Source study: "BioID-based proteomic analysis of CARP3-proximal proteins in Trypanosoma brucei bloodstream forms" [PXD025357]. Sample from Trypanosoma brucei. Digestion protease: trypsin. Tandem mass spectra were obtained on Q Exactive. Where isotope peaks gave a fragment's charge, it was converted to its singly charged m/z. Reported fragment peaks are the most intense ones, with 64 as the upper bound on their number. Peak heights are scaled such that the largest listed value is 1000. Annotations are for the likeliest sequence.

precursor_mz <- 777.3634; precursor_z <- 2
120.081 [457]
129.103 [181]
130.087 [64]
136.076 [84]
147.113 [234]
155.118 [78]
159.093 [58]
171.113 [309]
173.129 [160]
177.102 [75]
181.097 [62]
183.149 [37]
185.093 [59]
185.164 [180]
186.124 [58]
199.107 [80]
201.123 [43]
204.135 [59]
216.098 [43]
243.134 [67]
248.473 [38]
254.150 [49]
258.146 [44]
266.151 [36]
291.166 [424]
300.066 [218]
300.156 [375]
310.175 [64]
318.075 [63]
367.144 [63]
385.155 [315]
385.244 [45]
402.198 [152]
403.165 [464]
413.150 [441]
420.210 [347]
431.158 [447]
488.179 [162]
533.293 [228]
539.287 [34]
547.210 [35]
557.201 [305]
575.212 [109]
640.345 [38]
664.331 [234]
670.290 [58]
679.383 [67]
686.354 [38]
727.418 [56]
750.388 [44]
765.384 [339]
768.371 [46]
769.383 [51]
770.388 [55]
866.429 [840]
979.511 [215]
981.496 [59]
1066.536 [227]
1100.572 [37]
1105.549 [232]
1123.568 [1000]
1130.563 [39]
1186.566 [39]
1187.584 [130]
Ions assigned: [(147.113, "y1 +K"), (204.135, "y2 +G"), (291.166, "y3 +S"), (420.210, "y4 +E"), (533.293, "y5 +L"), (664.331, "y6 +M"), (765.384, "y7 +T"), (866.429, "y8 +T"), (979.511, "y9 +L"), (1066.536, "y10 +S"), (1123.568, "y11 +G"), (318.075, "b3 +C(+39.99)SS"), (431.158, "b4 +I"), (488.179, "b5 +G"), (575.212, "b6 +S"), (129.103, "y1-H2O"), (130.087, "y1-NH3"), (186.124, "y2-H2O"), (402.198, "y4-H2O"), (1105.549, "y11-H2O"), (300.066, "b3-H2O"), (413.150, "b4-H2O"), (557.201, "b6-H2O"), (670.290, "b7-H2O"), (403.165, "a4"), (171.113, "internal IG"), (173.129, "internal SI-CO"), (201.123, "internal SI"), (243.134, "internal LE"), (258.146, "internal SIG")]
Ranking:
  C(+39.99)SSIGSLTTMLESGK (70%)